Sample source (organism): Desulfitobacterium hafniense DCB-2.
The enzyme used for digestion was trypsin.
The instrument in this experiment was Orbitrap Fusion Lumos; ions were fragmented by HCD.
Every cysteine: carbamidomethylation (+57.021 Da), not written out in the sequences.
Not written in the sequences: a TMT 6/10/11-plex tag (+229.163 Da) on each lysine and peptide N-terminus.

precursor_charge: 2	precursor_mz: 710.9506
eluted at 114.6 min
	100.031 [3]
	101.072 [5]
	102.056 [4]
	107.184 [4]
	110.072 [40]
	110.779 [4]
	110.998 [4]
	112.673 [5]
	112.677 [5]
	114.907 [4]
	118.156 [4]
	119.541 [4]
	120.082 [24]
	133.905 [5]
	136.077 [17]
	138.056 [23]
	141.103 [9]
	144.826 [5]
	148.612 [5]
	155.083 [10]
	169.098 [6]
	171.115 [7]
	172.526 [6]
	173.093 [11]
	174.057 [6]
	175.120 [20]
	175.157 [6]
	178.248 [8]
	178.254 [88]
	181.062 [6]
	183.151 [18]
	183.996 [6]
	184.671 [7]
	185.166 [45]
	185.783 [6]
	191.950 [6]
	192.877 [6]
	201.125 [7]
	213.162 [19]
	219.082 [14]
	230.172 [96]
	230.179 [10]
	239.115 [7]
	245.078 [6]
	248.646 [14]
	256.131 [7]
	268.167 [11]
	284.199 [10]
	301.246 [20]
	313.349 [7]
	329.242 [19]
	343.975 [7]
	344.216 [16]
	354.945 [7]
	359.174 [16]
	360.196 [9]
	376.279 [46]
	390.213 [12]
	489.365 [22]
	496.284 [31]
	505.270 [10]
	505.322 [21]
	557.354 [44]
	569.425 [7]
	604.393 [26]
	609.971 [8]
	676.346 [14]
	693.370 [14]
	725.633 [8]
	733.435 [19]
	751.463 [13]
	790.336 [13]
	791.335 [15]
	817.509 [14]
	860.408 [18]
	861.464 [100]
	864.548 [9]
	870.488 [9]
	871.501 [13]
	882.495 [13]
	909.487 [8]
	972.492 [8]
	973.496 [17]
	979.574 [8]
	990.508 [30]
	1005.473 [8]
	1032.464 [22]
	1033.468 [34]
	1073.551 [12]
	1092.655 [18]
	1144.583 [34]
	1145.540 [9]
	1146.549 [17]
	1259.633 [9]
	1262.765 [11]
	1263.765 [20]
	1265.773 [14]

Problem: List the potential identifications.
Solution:
1. VLDLFVEK | 99%

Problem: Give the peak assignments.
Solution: imm(E) (102.06), imm(F) (120.08), whole tag (230.17), a1 (301.25), b1 (329.24), y1 (376.28), y2 (505.32), b3 (557.35), y3 (604.39), y4 (751.46), b5 (817.51), y5 (864.55), y6 (979.57), y7 (1092.66)

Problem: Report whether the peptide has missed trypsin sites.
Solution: No missed cleavages.

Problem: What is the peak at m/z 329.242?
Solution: Assignment for m/z 329.242: b1, i.e. the first residue (V), charge 1+.

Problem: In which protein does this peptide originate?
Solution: Glutamate--tRNA ligase (gltX, Q250Q8), residues 407 to 414.

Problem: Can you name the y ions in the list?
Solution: y1, y2, y3, y4, y5, y6 and y7.